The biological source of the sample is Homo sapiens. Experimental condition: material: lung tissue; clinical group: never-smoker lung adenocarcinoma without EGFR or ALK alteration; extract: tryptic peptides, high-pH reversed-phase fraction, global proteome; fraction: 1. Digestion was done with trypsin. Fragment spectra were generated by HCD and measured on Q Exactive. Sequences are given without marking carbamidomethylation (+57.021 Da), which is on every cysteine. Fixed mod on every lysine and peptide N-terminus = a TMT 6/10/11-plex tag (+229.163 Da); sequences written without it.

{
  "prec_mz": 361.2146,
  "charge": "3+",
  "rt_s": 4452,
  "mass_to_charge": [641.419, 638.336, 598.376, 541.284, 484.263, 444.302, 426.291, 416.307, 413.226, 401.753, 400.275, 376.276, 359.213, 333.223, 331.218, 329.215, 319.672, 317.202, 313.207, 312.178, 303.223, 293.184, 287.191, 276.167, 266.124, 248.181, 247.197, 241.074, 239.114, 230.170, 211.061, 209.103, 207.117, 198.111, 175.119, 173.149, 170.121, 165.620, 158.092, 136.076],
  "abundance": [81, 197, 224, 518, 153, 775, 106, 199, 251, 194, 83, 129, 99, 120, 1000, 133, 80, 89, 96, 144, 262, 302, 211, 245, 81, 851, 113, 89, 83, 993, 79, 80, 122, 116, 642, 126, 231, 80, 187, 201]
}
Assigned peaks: 175.12 = y1, 276.17 = y2, 413.23 = y3, 207.12 = y3 2+, 484.26 = y4, 541.28 = y5, 638.34 = y6, 319.67 = y6 2+, 331.22 = b1, 444.30 = b2, 598.38 = b4, 158.09 = y1-NH3, 198.11 = y3-H2O 2+, 426.29 = b2-H2O, 303.22 = a1, 416.31 = a2, 209.10 = AH internal, 239.11 = HT internal, 266.12 = GAH internal, 230.17 = cleaved tag
Peptide call: TLPGAHTR (confidence 0.99)
Elemental formula: C44[13C]4H81N14[15N]O13 | Calculated mass: 1080.6243 Da | Mass error: -2.1 ppm | Matched intensity: 65% | Backbone bonds with an ion: 7 of 7 | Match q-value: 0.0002 | Protein match: Collagen alpha-6(VI) chain (COL6A6, A6NMZ7) | Residues: 1857-1864 | Organism: Homo sapiens | Stretches of unproven order: none